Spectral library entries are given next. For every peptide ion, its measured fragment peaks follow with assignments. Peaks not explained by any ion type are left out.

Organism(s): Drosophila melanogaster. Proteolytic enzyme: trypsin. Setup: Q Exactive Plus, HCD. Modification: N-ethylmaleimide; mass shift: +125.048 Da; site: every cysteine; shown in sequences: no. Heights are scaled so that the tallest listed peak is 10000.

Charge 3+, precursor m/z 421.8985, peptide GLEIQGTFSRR
  mz=547.291; abundance=10000; label=y9²⁺
  mz=143.118; abundance=8159; label=a2
  mz=482.770; abundance=4253; label=y8²⁺
  mz=171.113; abundance=2634; label=b2
  mz=426.228; abundance=2581; label=y7²⁺
  mz=538.286; abundance=2076; label=y9-H2O²⁺
  mz=120.081; abundance=1682; label=F immonium
  mz=362.199; abundance=1576; label=y6²⁺
  mz=175.119; abundance=1500; label=y1
  mz=417.714; abundance=1233; label=y7-NH3²⁺
  mz=215.139; abundance=1218; label=int(LE-CO)
  mz=101.071; abundance=906; label=Q immonium
  mz=102.055; abundance=791; label=E immonium
  mz=300.154; abundance=492; label=b3
  mz=415.893; abundance=398; label=prec-H2O³⁺
  mz=112.087; abundance=394; label=R-NH3 immonium
  mz=417.223; abundance=372; label=y7-H2O²⁺
  mz=706.362; abundance=364; label=y6-NH3
  mz=401.226; abundance=324; label=y3-NH3
  mz=243.134; abundance=287; label=int(LE)
  mz=834.423; abundance=259; label=y7-NH3
  mz=225.123; abundance=249; label=int(LE-H2O)
  mz=242.150; abundance=209; label=int(IQ)
  mz=723.388; abundance=189; label=y6
  mz=158.092; abundance=157; label=y1-NH3
  mz=186.087; abundance=146; label=int(QG)
Confidence: high

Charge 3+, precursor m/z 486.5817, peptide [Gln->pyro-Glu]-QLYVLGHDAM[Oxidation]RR
  mz=136.076; abundance=10000; label=Y immonium
  mz=429.704; abundance=8413; label=y7²⁺
  mz=535.780; abundance=5597; label=y9²⁺
  mz=397.705; abundance=4406; label=y7-CH4SO²⁺
  mz=617.312; abundance=2700; label=y10²⁺
  mz=503.781; abundance=2677; label=y9-CH4SO²⁺
  mz=388.187; abundance=2323; label=b3
  mz=110.072; abundance=2006; label=H immonium
  mz=585.313; abundance=1712; label=y10-CH4SO²⁺
  mz=197.129; abundance=1508; label=a2
  mz=175.119; abundance=1478; label=y1
  mz=275.150; abundance=775; label=y4²⁺
  mz=401.193; abundance=769; label=y6²⁺
  mz=360.192; abundance=669; label=a3
  mz=225.123; abundance=607; label=b2
  mz=423.199; abundance=450; label=int(LGHD)
  mz=101.071; abundance=411; label=Q immonium
  mz=465.248; abundance=409; label=prec-CH4SO³⁺
  mz=421.190; abundance=404; label=y7-NH3²⁺
  mz=357.522; abundance=354; label=y9³⁺
  mz=420.698; abundance=335; label=y7-H2O²⁺
  mz=369.195; abundance=328; label=y6-CH4SO²⁺
  mz=112.087; abundance=292; label=R-NH3 immonium
  mz=243.151; abundance=279; label=y4-CH4SO²⁺
  mz=549.291; abundance=250; label=y4
  mz=527.267; abundance=237; label=y9-NH3²⁺
Confidence: fairly high

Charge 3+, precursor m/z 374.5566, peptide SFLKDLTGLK
  mz=207.113; abundance=10000; label=a2
  mz=129.102; abundance=6987; label=y1-H2O
  mz=86.097; abundance=5352; label=L/I immonium
  mz=120.081; abundance=3303; label=F immonium
  mz=646.377; abundance=3298; label=y6
  mz=84.081; abundance=2656; label=K-NH3 immonium
  mz=147.113; abundance=2239; label=y1
  mz=444.282; abundance=2064; label=y8²⁺
  mz=317.218; abundance=1493; label=y3
  mz=387.739; abundance=1483; label=y7²⁺
  mz=774.472; abundance=1357; label=y7
  mz=130.086; abundance=1334; label=y1-NH3
  mz=418.266; abundance=1204; label=y4
  mz=235.108; abundance=1147; label=b2
  mz=233.165; abundance=751; label=int(FL-CO)
  mz=357.214; abundance=709; label=int(LKD)
  mz=242.186; abundance=687; label=y2-H2O
  mz=517.817; abundance=584; label=y9²⁺
  mz=260.197; abundance=580; label=y2
  mz=531.350; abundance=566; label=y5
  mz=628.368; abundance=562; label=y6-H2O
  mz=591.314; abundance=539; label=b5
  mz=379.226; abundance=467; label=y7-NH3²⁺
  mz=435.278; abundance=375; label=y8-H2O²⁺
  mz=143.118; abundance=352; label=int(GL-CO)
  mz=261.159; abundance=318; label=int(FL)
  mz=209.637; abundance=250; label=y4²⁺
  mz=201.123; abundance=213; label=y4-NH3²⁺
  mz=378.734; abundance=197; label=y7-H2O²⁺
  mz=704.397; abundance=178; label=b6
  mz=348.192; abundance=172; label=b3
  mz=171.113; abundance=168; label=int(GL)
  mz=756.459; abundance=166; label=y7-H2O
  mz=387.188; abundance=161; label=int(DLTG)
  mz=508.811; abundance=149; label=y9-H2O²⁺
  mz=244.130; abundance=137; label=int(KD)
  mz=504.284; abundance=128; label=int(FLKD)
  mz=88.040; abundance=123; label=D immonium
  mz=573.304; abundance=115; label=b5-H2O
  mz=229.118; abundance=109; label=int(DL)
  mz=330.166; abundance=107; label=int(DLT)
Confidence: high